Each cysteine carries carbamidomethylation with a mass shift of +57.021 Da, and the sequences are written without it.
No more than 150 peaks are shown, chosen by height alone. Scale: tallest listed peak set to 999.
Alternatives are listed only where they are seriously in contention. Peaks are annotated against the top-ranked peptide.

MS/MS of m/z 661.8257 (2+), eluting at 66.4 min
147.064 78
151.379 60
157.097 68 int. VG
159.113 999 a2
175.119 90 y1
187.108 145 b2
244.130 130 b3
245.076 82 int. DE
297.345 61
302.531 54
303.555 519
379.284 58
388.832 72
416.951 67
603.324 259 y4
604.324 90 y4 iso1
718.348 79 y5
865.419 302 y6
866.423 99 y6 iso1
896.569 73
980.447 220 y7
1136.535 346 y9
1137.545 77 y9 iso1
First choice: SVGVDFDEWIR, very high, 99%
Chemical formula: C60H87N15O19
Calculated mass: 1321.6303 Da
Explained intensity: 74%
Backbone bonds with an ion: 7 of 10
Source protein: HHIP like 1 (HHIPL1, F6SQN2)
Protein positions: 280-290
Residues the ladder does not order: S1-V2, E8-I10

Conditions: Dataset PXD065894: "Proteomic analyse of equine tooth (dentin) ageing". Material from Equus caballus was analysed. Label-free proteomics of equine cheek tooth dentin to find protein changes with ageing and with dental disease (apical infection). Teeth came from three groups of five horses: mature adult, old (healthy, age-matched control for disease) and diseased; this dataset is the dentin part of a four-tissue study. Dentin powder decalcified with EDTA, then guanidine hydrochloride extraction, dialysis, trypsin digestion, C18 ZipTip desalting; nano-LC C18 90 min gradient, Q Exactive HF DDA top16 HCD, label-free quantification. Sample details: material: dentin. enzyme=trypsin. Mass spectrometer used: Q Exactive HF.